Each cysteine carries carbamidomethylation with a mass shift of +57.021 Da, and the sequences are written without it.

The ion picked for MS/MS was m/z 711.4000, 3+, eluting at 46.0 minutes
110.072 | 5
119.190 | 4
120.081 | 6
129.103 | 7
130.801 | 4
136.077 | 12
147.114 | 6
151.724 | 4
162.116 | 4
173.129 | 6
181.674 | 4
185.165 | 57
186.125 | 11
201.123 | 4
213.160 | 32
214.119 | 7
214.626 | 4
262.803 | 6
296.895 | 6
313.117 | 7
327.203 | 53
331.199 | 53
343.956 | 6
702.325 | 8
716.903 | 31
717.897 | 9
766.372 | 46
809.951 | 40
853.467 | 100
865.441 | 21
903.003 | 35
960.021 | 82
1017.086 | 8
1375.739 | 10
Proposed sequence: VINVSSVGGRLAIVGGGYTPSK selected as M+1 90%
Modified residues: none; Molecular formula: C94H159N27O29; Matched intensity: 85%; Taxon: Homo sapiens
Ions assigned: y1-H2O at 129.103, imm Y at 136.077, y1 at 147.114, a2 at 185.165, internal-NV-CO at 186.125, b2 at 213.160, internal-NV at 214.119, b3 at 327.203, y3 at 331.199, y15^2+ at 716.903, y8 at 766.372, y17^2+ at 809.951, y18^2+ at 853.467, y9 at 865.441, y19^2+ at 903.003, y20^2+ at 960.021

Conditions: The sample originates from Homo sapiens. The digest was prepared with trypsin. The fragmentation method was HCD.